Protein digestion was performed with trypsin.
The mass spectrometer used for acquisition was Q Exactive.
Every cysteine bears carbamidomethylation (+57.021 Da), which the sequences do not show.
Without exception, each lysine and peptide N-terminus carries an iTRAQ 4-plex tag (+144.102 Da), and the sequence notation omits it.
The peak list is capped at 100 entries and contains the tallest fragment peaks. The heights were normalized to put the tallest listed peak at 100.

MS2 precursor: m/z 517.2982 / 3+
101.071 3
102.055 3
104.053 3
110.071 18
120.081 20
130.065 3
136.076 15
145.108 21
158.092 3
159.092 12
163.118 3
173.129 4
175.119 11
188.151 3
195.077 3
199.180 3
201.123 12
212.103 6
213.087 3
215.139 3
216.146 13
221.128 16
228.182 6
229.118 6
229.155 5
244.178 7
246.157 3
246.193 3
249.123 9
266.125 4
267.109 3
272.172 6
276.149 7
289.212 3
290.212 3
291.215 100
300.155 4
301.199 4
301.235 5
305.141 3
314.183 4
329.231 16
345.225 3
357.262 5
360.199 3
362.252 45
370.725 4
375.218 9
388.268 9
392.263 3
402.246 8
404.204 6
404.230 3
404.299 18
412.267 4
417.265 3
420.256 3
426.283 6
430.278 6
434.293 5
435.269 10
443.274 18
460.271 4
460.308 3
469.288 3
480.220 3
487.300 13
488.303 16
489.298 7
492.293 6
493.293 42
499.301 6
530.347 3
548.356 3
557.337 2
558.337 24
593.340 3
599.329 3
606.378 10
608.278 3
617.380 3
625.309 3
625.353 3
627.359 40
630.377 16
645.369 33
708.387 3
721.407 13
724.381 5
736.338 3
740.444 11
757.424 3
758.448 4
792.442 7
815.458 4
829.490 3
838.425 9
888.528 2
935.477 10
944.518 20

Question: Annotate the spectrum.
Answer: 291.215 y1+ +K | 362.252 y2+ +A | 493.293 y3+ +M | 606.378 y4+ +I | 721.407 y5+ +D | 792.442 y6+ +A | 216.146 b1+ +A | 329.231 b2+ +I | 430.278 b3+ +T | 487.300 b4+ +G | 558.337 b5+ +A | 645.369 b6+ +S | 758.448 b7+ +L | 829.490 b8+ +A | 944.518 b9+ +D | 345.225 y2-NH3+ | 412.267 b3-H2O+ | 469.288 b4-H2O+ | 627.359 b6-H2O+ | 740.444 b7-H2O+ | 188.151 a1+ | 301.235 a2+ | 173.129 int. SL-CO | 201.123 int. SL | 215.139 int. IT | 229.118 int. DI | 300.155 int. LAD | 104.053 immonium M | 145.108 whole tag

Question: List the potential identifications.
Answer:
1. AITGASLADIMAK - 99%

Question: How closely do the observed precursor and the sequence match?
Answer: Calculation gives m/z 517.3002, hence an error of -3.9 ppm.

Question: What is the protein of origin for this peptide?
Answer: Large ribosomal subunit protein eL24 (Rpl24, Q8BP67), residues 81 to 93.